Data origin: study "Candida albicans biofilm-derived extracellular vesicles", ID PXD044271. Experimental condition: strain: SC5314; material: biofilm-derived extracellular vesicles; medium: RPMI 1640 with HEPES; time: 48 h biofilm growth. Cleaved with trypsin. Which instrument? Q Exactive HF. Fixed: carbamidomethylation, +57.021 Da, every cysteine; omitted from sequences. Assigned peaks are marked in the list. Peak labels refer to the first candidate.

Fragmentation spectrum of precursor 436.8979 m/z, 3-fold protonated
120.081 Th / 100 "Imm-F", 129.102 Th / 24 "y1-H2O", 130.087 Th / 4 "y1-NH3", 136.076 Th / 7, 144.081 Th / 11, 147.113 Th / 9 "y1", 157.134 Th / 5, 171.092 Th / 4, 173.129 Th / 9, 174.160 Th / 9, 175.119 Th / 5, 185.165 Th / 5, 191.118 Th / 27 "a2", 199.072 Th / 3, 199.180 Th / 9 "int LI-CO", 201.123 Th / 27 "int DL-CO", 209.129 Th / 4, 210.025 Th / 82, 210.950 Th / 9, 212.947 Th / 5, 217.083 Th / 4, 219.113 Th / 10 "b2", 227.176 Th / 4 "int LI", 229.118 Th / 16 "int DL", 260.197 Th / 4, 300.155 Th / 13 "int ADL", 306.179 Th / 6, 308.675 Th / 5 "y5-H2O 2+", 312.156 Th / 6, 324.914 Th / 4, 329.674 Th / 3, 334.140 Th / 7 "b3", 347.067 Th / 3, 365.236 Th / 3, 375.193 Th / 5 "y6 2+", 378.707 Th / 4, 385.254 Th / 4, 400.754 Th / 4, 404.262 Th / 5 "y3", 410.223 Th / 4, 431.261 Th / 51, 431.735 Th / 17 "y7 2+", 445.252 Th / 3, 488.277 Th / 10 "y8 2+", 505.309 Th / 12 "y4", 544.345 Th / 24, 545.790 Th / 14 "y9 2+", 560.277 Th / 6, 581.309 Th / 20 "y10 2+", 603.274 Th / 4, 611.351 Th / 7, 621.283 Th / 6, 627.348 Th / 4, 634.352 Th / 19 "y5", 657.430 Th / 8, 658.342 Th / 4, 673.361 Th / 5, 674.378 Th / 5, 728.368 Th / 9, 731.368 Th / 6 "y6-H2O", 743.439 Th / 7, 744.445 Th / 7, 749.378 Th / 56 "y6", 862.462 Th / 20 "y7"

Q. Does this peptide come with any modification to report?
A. None to report.

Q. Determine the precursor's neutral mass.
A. A neutral mass of 1307.672 Da follows from (m/z − 1.00728) × 3.

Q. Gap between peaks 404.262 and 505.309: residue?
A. Gap of 101.047 observed, consistent with residue mass 101.048 for threonine (T).

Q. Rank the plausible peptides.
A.
  FADLIDETTRK (99%)